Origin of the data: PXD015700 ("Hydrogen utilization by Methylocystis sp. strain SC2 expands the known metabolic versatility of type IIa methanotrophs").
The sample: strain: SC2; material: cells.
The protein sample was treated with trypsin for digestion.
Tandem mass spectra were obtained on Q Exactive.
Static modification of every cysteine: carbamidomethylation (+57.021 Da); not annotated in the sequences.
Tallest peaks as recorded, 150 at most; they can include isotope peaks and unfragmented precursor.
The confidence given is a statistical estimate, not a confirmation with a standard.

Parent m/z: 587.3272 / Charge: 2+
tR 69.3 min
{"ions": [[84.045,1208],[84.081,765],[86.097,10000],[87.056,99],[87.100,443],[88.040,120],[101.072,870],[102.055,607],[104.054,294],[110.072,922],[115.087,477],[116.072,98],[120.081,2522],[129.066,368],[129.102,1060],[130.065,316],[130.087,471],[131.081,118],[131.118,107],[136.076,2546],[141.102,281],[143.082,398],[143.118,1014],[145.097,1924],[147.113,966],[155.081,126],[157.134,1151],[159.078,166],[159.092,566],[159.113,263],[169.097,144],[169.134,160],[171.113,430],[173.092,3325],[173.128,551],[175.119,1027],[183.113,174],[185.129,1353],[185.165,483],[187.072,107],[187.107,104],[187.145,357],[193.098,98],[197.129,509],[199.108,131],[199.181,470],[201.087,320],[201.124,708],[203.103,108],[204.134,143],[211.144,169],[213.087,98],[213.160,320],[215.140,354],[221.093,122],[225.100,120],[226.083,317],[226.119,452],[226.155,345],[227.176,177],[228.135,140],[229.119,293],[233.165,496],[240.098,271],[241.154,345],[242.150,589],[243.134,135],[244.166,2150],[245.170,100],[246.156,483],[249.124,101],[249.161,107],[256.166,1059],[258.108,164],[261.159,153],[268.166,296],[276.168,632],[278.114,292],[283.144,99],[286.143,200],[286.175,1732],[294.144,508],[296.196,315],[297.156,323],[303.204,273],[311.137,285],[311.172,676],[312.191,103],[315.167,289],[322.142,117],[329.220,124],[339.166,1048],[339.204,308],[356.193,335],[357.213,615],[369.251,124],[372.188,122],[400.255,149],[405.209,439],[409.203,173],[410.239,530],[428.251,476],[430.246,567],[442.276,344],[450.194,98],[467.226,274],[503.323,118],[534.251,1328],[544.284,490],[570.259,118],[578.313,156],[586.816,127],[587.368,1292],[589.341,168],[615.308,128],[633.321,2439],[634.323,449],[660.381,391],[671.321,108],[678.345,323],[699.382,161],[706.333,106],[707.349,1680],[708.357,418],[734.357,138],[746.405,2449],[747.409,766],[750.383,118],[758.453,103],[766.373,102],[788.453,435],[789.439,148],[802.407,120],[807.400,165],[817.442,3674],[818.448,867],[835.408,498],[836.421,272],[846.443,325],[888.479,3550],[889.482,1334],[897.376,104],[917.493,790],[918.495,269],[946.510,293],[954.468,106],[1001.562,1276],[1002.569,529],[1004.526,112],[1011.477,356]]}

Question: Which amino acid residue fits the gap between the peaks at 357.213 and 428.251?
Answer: Taking the difference yields 71.038, in agreement with alanine (A), residue mass 71.037.

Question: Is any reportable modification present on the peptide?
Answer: The answer is no.

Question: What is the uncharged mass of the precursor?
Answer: Subtract 1.00728 from the m/z and multiply the result by 2: 1172.640 Da.

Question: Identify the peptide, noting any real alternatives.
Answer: TALAALIDETR
Confidence: 0.99

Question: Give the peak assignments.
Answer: {"84.05": "imm(E-H2O)", "86.10": "imm(L/I)", "87.10": "imm(L/I) isotope", "88.04": "imm(D)", "102.06": "imm(E)", "115.09": "int AA-CO", "143.08": "int AA", "145.10": "a2", "155.08": "b2-H2O", "157.13": "int AL-CO", "173.09": "b2", "175.12": "y1", "185.13": "int AL", "199.18": "int LI-CO", "201.12": "int ID-CO", "227.18": "int LI", "229.12": "int ID", "256.17": "int ALA", "268.17": "b3-H2O", "276.17": "y2", "286.18": "b3", "329.22": "a4", "339.20": "b4-H2O", "357.21": "b4", "369.25": "int LAAL", "400.26": "a5", "405.21": "y3", "410.24": "b5-H2O", "428.25": "b5", "615.31": "y5-H2O", "633.32": "y5", "634.32": "y5 isotope", "746.41": "y6", "747.41": "y6 isotope", "817.44": "y7", "818.45": "y7 isotope", "888.48": "y8", "889.48": "y8 isotope", "1001.56": "y9", "1002.57": "y9 isotope"}

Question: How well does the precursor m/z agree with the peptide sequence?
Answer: Since the calculated m/z is 587.3273, the error works out to -0.2 ppm.

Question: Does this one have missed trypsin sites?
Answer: It has none.